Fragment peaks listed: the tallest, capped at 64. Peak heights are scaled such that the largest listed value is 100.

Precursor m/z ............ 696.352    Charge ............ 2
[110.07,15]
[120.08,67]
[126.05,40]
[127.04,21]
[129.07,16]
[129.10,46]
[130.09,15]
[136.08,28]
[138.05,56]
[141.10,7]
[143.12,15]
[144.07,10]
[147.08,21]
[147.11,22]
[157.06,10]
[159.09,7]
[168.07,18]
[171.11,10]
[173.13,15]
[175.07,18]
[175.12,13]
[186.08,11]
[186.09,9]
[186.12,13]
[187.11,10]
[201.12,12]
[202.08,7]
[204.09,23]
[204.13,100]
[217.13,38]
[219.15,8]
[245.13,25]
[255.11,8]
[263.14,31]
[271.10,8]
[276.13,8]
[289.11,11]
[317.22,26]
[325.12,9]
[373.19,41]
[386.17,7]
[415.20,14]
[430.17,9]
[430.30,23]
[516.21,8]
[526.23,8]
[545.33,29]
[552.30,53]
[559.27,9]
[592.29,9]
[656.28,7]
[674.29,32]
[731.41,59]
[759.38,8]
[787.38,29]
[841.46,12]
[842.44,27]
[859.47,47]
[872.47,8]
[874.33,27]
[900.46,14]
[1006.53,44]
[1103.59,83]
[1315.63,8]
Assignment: SSNPFQWDLIGK (high)
Modifications: none
Calculated mass: 1390.6881 Da
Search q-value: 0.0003
Protein match: Retinal-specific phospholipid-transporting ATPase ABCA4 (ABCA4, F1MWM0)
Order not fixed by the main ion series: none
Assignments:
ion	m/z
immonium F	120.08
y1-H2O	129.10
y1-NH3	130.09
internal-IG-CO	143.12
a2	147.08
y1	147.11
b2-H2O	157.06
immonium W	159.09
internal-IG	171.11
b2	175.07
y2-H2O	186.12
y2-NH3	187.11
internal-SN	202.08
y2	204.13
internal-PF-CO	217.13
internal-PF	245.13
b3-H2O	271.10
internal-FQ	276.13
b3	289.11
y3	317.22
internal-PFQ	373.19
b4	386.17
internal-WDL	415.20
internal-QWD	430.17
y4	430.30
b5-NH3	516.21
y5	545.33
y9++	552.30
internal-PFQW	559.27
internal-PFQWD	674.29
y6	731.41
internal-PFQWDL	787.38
y7-H2O	841.46
y7-NH3	842.44
y7	859.47
y8	1006.53
y9	1103.59

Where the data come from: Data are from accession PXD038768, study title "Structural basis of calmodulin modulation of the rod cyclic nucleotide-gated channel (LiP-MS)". Sample from Bos taurus. Proteins were subjected to digestion with trypsin. Fragmentation by HCD; spectra measured on Orbitrap Exploris 480.